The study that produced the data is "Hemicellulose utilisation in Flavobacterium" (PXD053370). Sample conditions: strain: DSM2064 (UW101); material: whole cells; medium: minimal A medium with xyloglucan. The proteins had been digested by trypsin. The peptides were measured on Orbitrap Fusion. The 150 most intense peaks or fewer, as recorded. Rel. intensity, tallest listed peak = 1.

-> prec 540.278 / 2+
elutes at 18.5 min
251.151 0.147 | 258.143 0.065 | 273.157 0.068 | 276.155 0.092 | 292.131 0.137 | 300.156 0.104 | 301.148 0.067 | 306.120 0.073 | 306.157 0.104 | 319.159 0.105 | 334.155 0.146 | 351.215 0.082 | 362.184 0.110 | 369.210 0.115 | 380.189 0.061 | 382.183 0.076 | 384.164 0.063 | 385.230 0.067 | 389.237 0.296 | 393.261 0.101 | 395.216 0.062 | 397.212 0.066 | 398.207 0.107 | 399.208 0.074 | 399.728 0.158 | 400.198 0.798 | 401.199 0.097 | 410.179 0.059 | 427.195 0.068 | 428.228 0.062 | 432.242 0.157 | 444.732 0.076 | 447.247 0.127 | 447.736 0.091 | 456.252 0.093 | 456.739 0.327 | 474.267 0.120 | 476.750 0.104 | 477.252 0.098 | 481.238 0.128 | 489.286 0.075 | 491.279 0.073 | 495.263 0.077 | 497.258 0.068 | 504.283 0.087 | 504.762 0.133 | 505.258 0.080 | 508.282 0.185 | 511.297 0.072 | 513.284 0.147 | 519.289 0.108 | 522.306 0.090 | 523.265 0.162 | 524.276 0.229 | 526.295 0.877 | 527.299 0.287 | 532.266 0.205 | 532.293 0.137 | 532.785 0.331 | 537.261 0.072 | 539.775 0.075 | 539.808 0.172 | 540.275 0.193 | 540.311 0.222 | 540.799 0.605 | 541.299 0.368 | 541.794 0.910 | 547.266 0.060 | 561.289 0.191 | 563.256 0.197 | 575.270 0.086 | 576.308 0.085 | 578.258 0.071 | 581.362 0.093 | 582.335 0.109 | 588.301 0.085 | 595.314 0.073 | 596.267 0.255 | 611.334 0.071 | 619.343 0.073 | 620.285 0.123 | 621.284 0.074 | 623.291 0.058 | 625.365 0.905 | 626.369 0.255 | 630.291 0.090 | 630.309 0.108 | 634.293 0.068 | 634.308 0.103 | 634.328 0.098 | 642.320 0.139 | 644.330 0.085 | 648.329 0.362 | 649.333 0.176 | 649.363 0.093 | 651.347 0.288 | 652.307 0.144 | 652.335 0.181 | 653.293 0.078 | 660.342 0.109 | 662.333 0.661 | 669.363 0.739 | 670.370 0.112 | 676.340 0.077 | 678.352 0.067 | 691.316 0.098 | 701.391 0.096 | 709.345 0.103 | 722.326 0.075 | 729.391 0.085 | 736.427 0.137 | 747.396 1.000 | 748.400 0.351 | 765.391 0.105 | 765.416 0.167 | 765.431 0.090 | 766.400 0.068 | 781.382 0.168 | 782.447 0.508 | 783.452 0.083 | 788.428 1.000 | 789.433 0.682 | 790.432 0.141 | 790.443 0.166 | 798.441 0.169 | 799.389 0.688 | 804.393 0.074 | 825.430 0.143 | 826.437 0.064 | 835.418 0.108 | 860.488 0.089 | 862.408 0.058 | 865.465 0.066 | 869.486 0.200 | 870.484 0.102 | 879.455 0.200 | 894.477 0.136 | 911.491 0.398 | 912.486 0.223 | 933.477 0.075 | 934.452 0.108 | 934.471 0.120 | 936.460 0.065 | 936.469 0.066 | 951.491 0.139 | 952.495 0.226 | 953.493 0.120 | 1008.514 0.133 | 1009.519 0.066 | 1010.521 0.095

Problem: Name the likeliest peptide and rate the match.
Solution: {"AGYYVHIEK": 0.99}

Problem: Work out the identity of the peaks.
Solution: y2-H2O (258.14), y2 (276.16), b3 (292.13), internal-HIE-H2O (362.18), internal-HIE (380.19), y3 (389.24), internal-YVH (400.20), internal-YVH isotope (401.20), y8++ (504.76), y4-H2O (508.28), internal-YVHI (513.28), y4 (526.30), y4 isotope (527.30), parent++ (540.28), internal-YYVH (563.26), y5 (625.37), y5 isotope (626.37), b6 (691.32), y6 (788.43), y6 isotope (789.43), y6 2nd isotope (790.43), y6 2nd isotope (790.44), b7 (804.39), y7-H2O (933.48), y7-NH3 (934.47), y7 (951.49), y8 (1008.51), y8 isotope (1009.52)
Likely also present: KSETEFLVK/2 at m/z 540.80, with b5 (575.27), y6 (736.43), b7 (835.42), y7 (865.47), y8 (952.50)